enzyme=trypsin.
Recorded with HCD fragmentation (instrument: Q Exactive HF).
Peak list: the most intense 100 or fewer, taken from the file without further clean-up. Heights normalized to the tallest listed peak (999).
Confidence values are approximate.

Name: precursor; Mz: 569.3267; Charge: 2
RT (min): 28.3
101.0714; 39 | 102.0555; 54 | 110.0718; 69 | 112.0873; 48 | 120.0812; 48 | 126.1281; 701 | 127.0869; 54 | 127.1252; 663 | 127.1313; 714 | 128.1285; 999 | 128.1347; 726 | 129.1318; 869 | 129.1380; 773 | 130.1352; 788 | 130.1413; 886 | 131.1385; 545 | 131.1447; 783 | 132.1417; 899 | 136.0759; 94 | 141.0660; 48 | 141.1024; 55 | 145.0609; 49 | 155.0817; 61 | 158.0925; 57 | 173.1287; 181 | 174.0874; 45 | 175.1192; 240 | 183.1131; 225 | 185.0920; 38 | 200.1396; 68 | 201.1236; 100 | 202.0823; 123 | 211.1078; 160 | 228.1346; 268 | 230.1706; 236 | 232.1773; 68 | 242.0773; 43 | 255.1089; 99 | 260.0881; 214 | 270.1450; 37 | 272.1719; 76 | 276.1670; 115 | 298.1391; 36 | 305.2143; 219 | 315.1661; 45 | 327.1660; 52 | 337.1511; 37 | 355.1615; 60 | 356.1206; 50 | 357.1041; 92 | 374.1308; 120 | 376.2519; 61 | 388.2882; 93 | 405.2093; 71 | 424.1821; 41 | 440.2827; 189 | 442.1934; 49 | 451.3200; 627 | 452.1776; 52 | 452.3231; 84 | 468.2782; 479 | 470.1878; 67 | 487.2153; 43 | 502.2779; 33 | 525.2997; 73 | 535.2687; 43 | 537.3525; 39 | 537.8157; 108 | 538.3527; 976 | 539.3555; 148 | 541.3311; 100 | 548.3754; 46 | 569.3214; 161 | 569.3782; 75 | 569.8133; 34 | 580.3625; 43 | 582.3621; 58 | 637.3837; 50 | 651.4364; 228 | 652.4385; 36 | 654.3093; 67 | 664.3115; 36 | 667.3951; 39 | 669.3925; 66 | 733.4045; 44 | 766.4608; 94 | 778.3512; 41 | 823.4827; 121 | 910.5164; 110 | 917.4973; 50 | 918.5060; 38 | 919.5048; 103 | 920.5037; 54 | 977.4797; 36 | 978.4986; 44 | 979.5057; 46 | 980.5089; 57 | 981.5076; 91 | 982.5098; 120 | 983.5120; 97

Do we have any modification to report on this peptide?
Yep: a TMTpro tag on K8.

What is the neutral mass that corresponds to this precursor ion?
1136.639 Da, obtained as 2 × (m/z − 1.00728).

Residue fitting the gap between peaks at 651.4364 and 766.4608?
The peaks are 115.0244 apart, matching aspartate (D) with residue mass 115.0269.

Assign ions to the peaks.
y1: 451.3200
y2: 538.3527
y3: 651.4364
y4: 766.4608
y5: 823.4827
y6: 910.5164
b2: 228.1346
b3: 315.1661
b5: 487.2153
b2-NH3: 211.1078
b3-NH3: 298.1391
b4-NH3: 355.1615
b5-NH3: 470.1878
a2: 200.1396
precursor²⁺: 569.3214
internal SGD-H2O: 242.0773
internal SGD: 260.0881
internal NSGD: 374.1308
intact tag: 305.2143
tag reporter: 126.1281
tag reporter: 127.1252
tag reporter: 127.1313
tag reporter: 128.1285
tag reporter: 128.1347
tag reporter: 129.1318
tag reporter: 129.1380
tag reporter: 130.1352
tag reporter: 130.1413
tag reporter: 131.1385
tag reporter: 131.1447
tag reporter: 132.1417
y1 iso1: 452.3231
y2 iso1: 539.3555
y3 iso1: 652.4385

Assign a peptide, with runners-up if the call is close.
LNSGDISK[TMTpro]
Confidence: almost certain

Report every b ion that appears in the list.
b2, b3 and b5.

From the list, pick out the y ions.
y1, y2, y3, y4, y5 and y6.

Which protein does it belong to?
Protein transport protein SEC31 homolog B (SEC31B, Q8L611), residues 1042 to 1049 (other genes whose proteins hold it: 4).